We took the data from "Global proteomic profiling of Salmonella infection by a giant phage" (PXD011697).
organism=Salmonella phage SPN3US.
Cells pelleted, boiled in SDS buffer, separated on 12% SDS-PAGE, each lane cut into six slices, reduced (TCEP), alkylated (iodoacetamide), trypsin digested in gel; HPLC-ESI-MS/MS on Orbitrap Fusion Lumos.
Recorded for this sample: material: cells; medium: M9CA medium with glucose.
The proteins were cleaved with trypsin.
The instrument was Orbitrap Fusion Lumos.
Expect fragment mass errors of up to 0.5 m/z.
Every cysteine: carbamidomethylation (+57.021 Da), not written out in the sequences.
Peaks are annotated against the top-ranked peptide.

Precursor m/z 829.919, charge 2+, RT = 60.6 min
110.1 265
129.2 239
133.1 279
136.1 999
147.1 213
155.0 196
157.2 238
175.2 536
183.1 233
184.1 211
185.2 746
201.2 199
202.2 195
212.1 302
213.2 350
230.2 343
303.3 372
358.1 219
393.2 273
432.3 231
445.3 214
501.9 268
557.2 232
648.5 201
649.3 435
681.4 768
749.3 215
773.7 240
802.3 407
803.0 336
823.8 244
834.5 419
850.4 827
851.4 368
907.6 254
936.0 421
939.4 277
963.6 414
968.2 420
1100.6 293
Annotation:
y(1)-H2O: 129.2
y(1): 147.1
a(2): 157.2
b(2): 185.2
y(5): 557.2
y(13)++: 681.4
y(15)++: 773.7
b(9)-H2O: 850.4
b(9)-H2O isotope: 851.4
Call: LALPGTAEDSM[+15.9949]PAEIK, very likely, 90%
Modifications: oxidation on M11 | Molecular formula: C71H119N17O26S | Calculated monoisotopic mass: 1657.8233 Da | Share of listed intensity explained: 28% | Backbone bonds with an ion: 5 of 15 | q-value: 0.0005 | Stretches of unproven order: P4-M11, P12-I15